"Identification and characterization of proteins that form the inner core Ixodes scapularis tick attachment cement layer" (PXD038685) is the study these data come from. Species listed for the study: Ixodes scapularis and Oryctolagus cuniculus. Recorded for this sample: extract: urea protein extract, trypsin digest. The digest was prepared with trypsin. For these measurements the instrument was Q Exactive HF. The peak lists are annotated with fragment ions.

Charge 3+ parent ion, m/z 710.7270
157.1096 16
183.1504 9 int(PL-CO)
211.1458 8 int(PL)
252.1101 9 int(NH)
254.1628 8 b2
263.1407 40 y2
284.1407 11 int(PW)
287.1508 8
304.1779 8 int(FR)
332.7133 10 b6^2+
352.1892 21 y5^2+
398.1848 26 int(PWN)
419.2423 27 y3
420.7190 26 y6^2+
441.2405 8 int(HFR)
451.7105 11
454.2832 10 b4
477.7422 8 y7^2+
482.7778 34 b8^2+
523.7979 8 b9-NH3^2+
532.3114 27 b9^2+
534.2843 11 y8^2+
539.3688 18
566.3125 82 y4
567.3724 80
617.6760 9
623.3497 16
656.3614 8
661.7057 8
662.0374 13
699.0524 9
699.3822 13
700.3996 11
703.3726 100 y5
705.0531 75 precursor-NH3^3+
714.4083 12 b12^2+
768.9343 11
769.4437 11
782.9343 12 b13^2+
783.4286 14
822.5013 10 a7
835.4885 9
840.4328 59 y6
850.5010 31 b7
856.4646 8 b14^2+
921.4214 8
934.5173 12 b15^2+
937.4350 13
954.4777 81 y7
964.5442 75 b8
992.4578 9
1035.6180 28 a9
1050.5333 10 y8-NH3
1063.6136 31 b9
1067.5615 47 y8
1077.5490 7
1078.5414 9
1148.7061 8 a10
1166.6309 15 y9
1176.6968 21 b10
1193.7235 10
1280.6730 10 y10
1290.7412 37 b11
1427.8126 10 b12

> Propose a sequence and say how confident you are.
  RPLSLPWNVLNHHFRPF (0.99)

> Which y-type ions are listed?
y2, y3, y4, y5, y6, y7, y8, y9 and y10.

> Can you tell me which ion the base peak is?
m/z 703.3726 is due to y5, that is, the last 5 residues (HFRPF), charge 1+.

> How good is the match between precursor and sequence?
Theoretical m/z = 710.7218, thus error = +7.3 ppm.